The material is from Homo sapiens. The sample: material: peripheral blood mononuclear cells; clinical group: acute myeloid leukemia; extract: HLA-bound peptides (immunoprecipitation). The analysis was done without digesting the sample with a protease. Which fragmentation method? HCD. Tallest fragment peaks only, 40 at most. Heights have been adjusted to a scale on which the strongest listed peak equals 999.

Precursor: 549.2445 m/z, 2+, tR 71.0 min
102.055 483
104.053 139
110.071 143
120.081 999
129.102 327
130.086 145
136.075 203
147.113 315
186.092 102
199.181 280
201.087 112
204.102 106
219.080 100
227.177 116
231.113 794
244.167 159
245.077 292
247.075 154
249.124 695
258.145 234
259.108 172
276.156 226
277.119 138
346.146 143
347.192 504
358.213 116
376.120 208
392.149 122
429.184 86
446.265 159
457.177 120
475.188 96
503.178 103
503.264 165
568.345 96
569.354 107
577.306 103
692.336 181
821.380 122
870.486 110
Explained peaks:
y1 147.113
y2 276.156
y3 347.192
y4 446.265
y5 577.306
y6 692.336
y7 821.380
b2 277.119
y1-H2O 129.102
y1-NH3 130.086
y2-H2O 258.145
b2-H2O 259.108
b4-H2O 503.178
a1 102.055
a2 249.124
int(AE) 201.087
int(DM-CO) 219.080
int(ED) 245.077
int(DM) 247.075
int(DMV) 346.146
int(EDM) 376.120
int(FED) 392.149
int(EDMV) 475.188
imm. M 104.053
imm. F 120.081
Candidate: EFEDMVAEK
How sure: 99%
Modified residues: none
Monoisotopic mass: 1096.4747 Da
Matched intensity: 70%
Bonds covered: 7 of 8
From protein: Large ribosomal subunit protein uL16 (RPL10, P27635)
Protein positions: 180-188
Protein's organism: Homo sapiens
Precursor neutral mass: 1096.474 Da